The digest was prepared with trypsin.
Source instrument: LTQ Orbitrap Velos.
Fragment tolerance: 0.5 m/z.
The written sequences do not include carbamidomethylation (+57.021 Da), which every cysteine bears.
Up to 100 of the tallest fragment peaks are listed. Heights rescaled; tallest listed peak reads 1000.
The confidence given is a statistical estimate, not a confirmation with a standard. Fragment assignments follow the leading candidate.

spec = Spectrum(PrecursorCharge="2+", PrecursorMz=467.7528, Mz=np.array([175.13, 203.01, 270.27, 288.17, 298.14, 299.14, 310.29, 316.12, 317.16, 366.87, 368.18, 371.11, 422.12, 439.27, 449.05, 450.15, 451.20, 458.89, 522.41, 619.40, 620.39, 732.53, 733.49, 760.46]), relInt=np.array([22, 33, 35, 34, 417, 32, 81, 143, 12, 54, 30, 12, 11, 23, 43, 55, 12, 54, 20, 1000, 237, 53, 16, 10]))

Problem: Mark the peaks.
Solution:
y4: 522.41
y5 +P: 619.40
y5^2+: 310.29
y6 +L: 732.53
y6^2+: 366.87
b2 +DS: 203.01
b3 +L: 316.12
b7: 760.46
y2-18: 270.27
b3-18: 298.14
precursor-18^2+: 458.89
y5 isotope: 620.39
y6 isotope: 733.49

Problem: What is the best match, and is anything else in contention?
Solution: DSLPSFIR
Assignment confidence: 0.99

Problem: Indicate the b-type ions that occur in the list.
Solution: b2, b3 and b7.

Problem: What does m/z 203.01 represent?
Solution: The peak at m/z 203.01 is b2: the first 2 residues (DS), charge 1+.